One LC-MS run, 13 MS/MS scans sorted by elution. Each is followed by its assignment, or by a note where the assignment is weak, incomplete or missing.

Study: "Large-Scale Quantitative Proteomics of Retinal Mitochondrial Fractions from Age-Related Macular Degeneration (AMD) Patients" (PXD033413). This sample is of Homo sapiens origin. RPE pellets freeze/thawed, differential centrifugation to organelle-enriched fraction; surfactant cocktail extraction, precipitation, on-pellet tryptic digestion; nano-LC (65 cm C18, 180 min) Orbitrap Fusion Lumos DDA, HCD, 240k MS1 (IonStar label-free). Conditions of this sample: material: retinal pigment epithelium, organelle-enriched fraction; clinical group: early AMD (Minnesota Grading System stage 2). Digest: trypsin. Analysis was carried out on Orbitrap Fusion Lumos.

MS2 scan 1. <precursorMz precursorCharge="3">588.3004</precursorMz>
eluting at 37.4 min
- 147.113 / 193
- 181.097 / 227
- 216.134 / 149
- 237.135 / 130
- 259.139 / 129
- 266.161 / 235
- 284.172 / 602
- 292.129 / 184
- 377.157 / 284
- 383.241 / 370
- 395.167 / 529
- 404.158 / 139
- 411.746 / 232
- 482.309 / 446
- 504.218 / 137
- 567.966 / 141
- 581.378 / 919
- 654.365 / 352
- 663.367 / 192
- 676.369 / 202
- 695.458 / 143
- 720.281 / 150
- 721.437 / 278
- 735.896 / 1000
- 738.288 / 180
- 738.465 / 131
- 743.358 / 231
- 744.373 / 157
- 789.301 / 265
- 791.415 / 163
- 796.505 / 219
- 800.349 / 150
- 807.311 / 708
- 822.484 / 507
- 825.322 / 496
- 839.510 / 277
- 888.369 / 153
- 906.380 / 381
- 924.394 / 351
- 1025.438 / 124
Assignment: EQHPDMSVTR[+0.9840]VVVHK
Certainty: good, 90%
Share of listed intensity explained: 67%; Bond coverage: 10 of 14; Order not shown by the fragments: E1-H3, P4-M6
Assigned peaks: y1 at 147.113, int VH at 237.135, int TR[+0.9840] at 259.139, y2-H2O at 266.161, y2 at 284.172, b3-H2O at 377.157, y3 at 383.241, b3 at 395.167, b7-H2O++ at 404.158, y7-NH3++ at 411.746, y4 at 482.309, b9-H2O++ at 504.218, y5 at 581.378, b6-H2O at 720.281, y6-NH3 at 721.437, b6 at 738.288, y6 at 738.465, b7-H2O at 807.311, y7-NH3 at 822.484, b7 at 825.322, y7 at 839.510, b8-H2O at 906.380, b8 at 924.394, b9 at 1025.438

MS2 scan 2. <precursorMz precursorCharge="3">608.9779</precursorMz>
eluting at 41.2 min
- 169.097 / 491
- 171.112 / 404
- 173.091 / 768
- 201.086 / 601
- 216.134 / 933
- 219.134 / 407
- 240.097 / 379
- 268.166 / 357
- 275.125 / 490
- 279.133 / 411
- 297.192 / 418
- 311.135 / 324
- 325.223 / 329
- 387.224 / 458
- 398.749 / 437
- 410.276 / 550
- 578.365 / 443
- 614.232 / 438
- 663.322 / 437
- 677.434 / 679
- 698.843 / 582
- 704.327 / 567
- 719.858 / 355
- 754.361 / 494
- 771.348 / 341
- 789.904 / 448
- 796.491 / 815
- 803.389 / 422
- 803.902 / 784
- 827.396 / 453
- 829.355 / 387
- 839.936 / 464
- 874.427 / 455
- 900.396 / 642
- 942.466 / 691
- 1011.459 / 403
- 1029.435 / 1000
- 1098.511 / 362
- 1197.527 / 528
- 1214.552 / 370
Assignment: AESKPEEEEPAKLPAVT
Certainty: firm, 99%
Share of listed intensity explained: 48%; Bond coverage: 8 of 16; Specificity: one end was not made by the enzyme; Order not shown by the fragments: A1-E2, S3-E7, P10-A11, P14-A15, V16-T17
Assigned peaks: a2 at 173.091, b2 at 201.086, y2 at 219.134, int PAV at 268.166, int PAK at 297.192, y4 at 387.224, y8++ at 398.749, int PAKL at 410.276, int PAKLPA at 578.365, int PEEEE at 614.232, b12++ at 663.322, b13++ at 719.858, b7 at 771.348, y8 at 796.491, b15++ at 803.902, b8 at 900.396, b9 at 1029.435, b11 at 1197.527

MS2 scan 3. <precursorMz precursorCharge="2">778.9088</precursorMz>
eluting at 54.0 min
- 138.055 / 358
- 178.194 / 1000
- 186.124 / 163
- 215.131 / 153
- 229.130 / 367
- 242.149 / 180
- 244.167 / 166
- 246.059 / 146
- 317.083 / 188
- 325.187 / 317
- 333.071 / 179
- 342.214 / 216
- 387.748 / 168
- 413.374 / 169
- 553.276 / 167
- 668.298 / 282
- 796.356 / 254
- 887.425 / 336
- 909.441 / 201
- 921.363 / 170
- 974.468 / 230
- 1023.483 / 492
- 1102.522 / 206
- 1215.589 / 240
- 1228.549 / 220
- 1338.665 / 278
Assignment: ARLLQ[+0.9840]SPC[+57.0215]VDTAPK
Certainty: tentative, 40%
Close rivals: ARLLQSPC[+57.0215]VDTAPK selected as M+1 (speculative, 20%)
Assigned peaks, assuming the first: y2 at 244.167, y8 at 887.425, y9 at 974.468

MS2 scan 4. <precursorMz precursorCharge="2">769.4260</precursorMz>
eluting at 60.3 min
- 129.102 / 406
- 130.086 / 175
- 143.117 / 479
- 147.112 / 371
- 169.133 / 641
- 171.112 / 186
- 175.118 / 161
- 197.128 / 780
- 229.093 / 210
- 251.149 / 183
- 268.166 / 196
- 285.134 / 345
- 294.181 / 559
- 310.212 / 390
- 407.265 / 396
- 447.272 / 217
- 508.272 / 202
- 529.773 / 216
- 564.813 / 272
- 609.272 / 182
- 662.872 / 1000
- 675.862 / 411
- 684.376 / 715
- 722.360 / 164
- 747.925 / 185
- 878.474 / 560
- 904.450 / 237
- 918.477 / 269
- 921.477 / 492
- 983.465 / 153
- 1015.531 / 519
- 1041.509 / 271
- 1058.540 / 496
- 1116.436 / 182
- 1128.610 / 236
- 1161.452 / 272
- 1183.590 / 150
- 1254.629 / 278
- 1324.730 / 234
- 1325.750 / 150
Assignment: AVPVLHGEGNR[+0.9840]LFK
Certainty: tentative, 60%
Close rivals: AVPVLHGEGN[+0.9840]RLFK (speculative, 30%)
Assigned peaks, assuming the first: y1-H2O at 129.102, y1-NH3 at 130.086, a2 at 143.117, y1 at 147.112, b2 at 171.112, b3 at 268.166, y2 at 294.181, int PVL at 310.212, y3 at 407.265, int PVLH at 447.272, y9++ at 529.773, y12-NH3++ at 675.862, y12++ at 684.376, y8-NH3 at 904.450, y8 at 921.477, y9-NH3 at 1041.509, y9 at 1058.540

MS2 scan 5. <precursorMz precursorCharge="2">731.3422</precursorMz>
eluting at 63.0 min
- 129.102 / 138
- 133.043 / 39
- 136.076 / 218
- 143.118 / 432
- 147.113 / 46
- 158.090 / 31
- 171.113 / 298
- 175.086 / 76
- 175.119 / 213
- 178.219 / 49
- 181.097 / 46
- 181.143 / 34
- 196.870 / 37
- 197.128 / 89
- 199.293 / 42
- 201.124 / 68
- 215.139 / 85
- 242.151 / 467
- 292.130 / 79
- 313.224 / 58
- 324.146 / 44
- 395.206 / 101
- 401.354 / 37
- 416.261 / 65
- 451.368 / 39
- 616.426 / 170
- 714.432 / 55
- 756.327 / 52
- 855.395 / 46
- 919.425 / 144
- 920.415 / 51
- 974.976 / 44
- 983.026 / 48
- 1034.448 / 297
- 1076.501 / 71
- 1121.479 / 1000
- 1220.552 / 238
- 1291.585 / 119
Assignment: GLAVSDN[-17.0265]GPC[+57.0215]LGYR
Certainty: fair, 70%
Assigned peaks: immonium C(cam) at 133.043, immonium Y at 136.076, a2 at 143.118, y1-NH3 at 158.090, b2 at 171.113, y1 at 175.119, b3 at 242.151, y3 at 395.206, y8 at 919.425, y9 at 1034.448, y10 at 1121.479, y11 at 1220.552, y12 at 1291.585

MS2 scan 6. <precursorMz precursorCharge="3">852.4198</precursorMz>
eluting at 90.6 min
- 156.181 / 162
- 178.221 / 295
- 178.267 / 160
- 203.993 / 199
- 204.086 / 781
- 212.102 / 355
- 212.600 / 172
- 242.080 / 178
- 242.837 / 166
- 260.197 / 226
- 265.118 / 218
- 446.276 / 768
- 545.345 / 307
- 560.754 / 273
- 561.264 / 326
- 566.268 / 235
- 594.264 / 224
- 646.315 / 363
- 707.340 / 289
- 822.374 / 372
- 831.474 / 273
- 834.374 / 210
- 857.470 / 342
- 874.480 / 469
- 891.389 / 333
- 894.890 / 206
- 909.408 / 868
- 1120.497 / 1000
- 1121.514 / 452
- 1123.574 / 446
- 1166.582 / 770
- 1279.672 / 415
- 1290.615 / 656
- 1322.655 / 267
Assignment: SGPSQHLDSPNIGVYEGDR[+0.9840]VWLK
Certainty: good, 90%
Share of listed intensity explained: 56%; Bond coverage: 11 of 22; Order not shown by the fragments: S1-H6, P10-N11, I12-G13, Y15-E16, G17-R19, L22-K23
Assigned peaks: int PN at 212.102, y2 at 260.197, y3 at 446.276, y4 at 545.345, b11++ at 560.754, a6 at 566.268, b6 at 594.264, b7 at 707.340, b8 at 822.374, y7 at 874.480, b9-H2O at 891.389, b9 at 909.408, b11 at 1120.497, y9 at 1166.582, b13 at 1290.615

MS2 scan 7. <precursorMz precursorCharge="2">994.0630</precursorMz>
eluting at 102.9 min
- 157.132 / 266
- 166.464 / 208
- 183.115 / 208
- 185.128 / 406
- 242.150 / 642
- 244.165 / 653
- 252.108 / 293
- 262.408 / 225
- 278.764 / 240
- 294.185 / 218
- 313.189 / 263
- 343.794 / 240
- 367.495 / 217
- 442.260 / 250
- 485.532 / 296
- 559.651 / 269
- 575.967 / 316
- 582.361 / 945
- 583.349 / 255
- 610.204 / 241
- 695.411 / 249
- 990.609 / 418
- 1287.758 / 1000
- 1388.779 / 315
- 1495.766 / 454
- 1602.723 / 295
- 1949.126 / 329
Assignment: LQ[+0.9840]ARETPSLPTPIPLQPK
Certainty: tentative, 40%
Close rivals: LQARETPSLPTPIPLQPK selected as M+1 (speculative, 20%)
Assigned peaks, assuming the first: y2 at 244.165, y5 at 582.361, y9 at 990.609, y12 at 1287.758

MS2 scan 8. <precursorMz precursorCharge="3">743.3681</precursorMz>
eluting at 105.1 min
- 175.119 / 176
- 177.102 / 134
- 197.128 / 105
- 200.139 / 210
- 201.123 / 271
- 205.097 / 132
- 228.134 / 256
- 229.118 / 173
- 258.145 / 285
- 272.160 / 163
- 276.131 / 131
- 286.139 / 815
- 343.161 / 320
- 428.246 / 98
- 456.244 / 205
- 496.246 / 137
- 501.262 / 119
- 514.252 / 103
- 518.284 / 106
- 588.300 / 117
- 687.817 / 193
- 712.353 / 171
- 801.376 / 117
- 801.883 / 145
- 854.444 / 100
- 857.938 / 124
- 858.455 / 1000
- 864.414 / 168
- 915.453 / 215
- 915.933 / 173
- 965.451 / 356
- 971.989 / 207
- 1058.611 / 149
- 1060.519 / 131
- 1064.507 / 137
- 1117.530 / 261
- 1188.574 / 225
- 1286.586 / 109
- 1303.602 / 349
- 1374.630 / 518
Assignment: DGLLDLNIAN[+0.9840]AGSDPKDLEEK
Certainty: firm, 98%
Share of listed intensity explained: 76%; Bond coverage: 11 of 20; Order not shown by the fragments: D1-L3, N7-I8, S13-D14, P15-D17, L18-K21
Assigned peaks: int LN-CO at 200.139, int LD-CO at 201.123, int LN at 228.134, int LD at 229.118, a3 at 258.145, b3 at 286.139, int DLN at 343.161, int LDLN at 456.244, b5-H2O at 496.246, y4-NH3 at 501.262, b5 at 514.252, y4 at 518.284, y13++ at 687.817, int PKDLEE at 712.353, y15++ at 801.376, y15++ M+1 at 801.883, y16++ at 857.938, y7 at 858.455, y17++ at 915.453, y18++ at 971.989, y9 at 1060.519, y10 at 1117.530, y11 at 1188.574, y12-NH3 at 1286.586, y12 at 1303.602, y13 at 1374.630

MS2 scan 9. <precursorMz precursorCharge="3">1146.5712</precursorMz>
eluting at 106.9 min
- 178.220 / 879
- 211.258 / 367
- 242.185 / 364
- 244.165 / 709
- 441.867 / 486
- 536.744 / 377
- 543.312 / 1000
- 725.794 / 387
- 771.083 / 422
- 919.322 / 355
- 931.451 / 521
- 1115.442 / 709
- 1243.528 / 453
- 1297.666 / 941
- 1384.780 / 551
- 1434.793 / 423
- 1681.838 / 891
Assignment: KLPSEDDEAEELKALSPAESPVVAWSDPTTPK selected as M+1
Certainty: tentative, 60%
Assigned peaks: b2 at 242.185, y2 at 244.165, y5 at 543.312, y8 at 931.451, b11 at 1243.528, y12 at 1297.666, y16 at 1681.838

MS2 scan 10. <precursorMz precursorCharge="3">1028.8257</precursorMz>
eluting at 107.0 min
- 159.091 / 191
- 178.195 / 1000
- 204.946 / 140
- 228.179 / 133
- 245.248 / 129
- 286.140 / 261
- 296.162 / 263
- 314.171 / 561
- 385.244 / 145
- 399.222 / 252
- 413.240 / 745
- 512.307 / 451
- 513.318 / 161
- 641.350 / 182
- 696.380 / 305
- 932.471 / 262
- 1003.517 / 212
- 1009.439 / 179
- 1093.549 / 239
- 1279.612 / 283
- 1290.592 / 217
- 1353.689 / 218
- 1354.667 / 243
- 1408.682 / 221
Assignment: GDLIILDHDTGEQVMNSGWAN[+0.9840]GINERTK
Certainty: tentative, 60%
Close rivals: GDLIILDHDTGEQVMNSGWANGIN[+0.9840]ERTK (speculative, 25%)
Assigned peaks, assuming the first: immonium W at 159.091, b3 at 286.140, b4 at 399.222, b5 at 512.307, y8 at 932.471, y9 at 1003.517, b10 at 1093.549, b12 at 1279.612

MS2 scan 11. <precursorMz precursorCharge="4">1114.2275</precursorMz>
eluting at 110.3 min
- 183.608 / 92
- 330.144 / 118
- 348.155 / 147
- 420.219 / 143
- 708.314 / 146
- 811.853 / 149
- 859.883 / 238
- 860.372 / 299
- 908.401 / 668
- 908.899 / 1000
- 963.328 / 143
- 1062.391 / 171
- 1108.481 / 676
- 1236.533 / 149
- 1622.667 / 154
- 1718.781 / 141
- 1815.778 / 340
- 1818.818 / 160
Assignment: QC[+57.0215]AC[+57.0215]AEDQVLDADGVTC[+57.0215]LANPSYVPPPQC[+57.0215]QPGEFAC[+57.0215]ANSR selected as M+1
Certainty: speculative, 30%
Close rivals: QC[+57.0215]AC[+57.0215]AEDQVLDADGVTC[+57.0215]LAN[+0.9840]PSYVPPPQC[+57.0215]QPGEFAC[+57.0215]ANSR (speculative, 25%); QC[+57.0215]AC[+57.0215]AEDQVLDADGVTC[+57.0215]LANPSYVPPPQ[+0.9840]C[+57.0215]QPGEFAC[+57.0215]ANSR (speculative, 5%)
Assigned peaks, assuming the first: int PSY-H2O at 330.144, int PSY at 348.155, int PPPQC[+57.0215]Q at 708.314, y15++ at 859.883, y16++ at 908.401, y16++ M+1 at 908.899, b8 at 963.328, b9 at 1062.391, y10 at 1108.481, y11 at 1236.533, y16 at 1815.778

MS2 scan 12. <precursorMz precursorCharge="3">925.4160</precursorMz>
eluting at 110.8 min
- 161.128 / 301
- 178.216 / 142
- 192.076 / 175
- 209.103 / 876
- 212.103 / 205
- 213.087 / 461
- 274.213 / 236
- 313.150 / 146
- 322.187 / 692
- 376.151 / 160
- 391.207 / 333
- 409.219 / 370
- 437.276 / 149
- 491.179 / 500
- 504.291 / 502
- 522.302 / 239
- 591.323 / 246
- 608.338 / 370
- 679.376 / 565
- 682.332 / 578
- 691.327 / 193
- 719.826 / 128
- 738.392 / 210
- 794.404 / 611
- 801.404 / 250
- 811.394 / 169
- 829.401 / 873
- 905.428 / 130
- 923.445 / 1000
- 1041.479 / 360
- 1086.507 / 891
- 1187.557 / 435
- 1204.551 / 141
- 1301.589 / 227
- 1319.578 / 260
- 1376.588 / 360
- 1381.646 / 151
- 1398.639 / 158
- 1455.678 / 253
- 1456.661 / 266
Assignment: not identified

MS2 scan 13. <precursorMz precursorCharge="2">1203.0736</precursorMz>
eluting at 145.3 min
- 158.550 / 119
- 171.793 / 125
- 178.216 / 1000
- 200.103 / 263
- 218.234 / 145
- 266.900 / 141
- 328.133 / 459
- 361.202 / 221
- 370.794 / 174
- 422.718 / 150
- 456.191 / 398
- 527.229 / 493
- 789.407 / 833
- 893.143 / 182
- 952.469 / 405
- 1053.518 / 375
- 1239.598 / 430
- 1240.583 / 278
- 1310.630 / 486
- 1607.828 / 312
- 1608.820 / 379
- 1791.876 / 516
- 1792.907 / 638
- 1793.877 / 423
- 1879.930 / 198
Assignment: C[+39.9949]LAQASPSPSIAWTYPLSMWR
Certainty: fair, 70%
Assigned peaks: int AQ at 200.103, b3 at 328.133, y2 at 361.202, b4 at 456.191, b5 at 527.229, y6 at 789.407, y7 at 952.469, y8 at 1053.518, y9 at 1239.598, y10 at 1310.630, y15 at 1791.876